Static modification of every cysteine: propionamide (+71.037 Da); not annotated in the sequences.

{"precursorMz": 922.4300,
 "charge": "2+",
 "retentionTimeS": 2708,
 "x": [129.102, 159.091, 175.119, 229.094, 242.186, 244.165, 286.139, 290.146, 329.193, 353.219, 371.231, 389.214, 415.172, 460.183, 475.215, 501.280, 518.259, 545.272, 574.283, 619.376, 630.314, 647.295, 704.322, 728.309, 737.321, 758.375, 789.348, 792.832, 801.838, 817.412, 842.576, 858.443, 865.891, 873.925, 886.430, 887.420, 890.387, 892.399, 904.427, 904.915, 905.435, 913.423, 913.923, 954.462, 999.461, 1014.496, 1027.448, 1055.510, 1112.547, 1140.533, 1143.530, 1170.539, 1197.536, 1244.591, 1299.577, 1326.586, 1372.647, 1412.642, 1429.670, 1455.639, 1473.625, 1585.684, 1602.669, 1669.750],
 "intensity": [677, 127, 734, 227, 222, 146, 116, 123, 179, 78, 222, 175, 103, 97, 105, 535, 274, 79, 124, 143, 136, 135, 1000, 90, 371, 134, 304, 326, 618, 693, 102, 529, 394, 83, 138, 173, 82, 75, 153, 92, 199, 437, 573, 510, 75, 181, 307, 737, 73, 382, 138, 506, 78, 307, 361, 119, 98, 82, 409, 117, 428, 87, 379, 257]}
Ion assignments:
ion	m/z
y1 +R	175.119
y2 +D	290.146
y3 +V	389.214
y4 +E	518.259
y5 +E	647.295
y6 +G	704.322
y7 +L	817.412
y8 +H	954.462
y9 +T	1055.510
y10 +D	1170.539
y11 +E	1299.577
y12 +C	1473.625
y12^2+	737.321
y13 +E	1602.669
y13^2+	801.838
y14^2+ +K	865.891
b2 +LK	242.186
b3 +E	371.231
b4 +C	545.272
b6 +ED	789.348
b7 +T	890.387
b8 +H	1027.448
b9 +L	1140.533
b11 +GE	1326.586
b12 +E	1455.639
b14 +VD	1669.750
y12-H2O^2+	728.309
y13-H2O^2+	792.832
b3-H2O	353.219
a8	999.461
p-H2O^2+	913.423
p-NH3^2+	913.923
Leading candidate: LKECEDTHLGEEVDR 0.99
Molecular formula: C75H122N22O30S; Monoisotopic mass: 1842.8418 Da; Backbone bonds with an ion: 14 of 14; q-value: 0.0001; Protein match: Nardilysin (NRDC, O43847); Observed mass: 1842.845 Da; Order taken from the database: none

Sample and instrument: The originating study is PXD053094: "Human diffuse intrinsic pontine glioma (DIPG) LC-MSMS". Taxon: Homo sapiens. Recorded for this sample: material: anti-Flag immunoprecipitate from whole-cell lysate; extract: Flag affinity pull-down, SDS-PAGE gel bands. The proteins had been digested by trypsin. The spectra come from Q Exactive HF, and fragmentation was by HCD.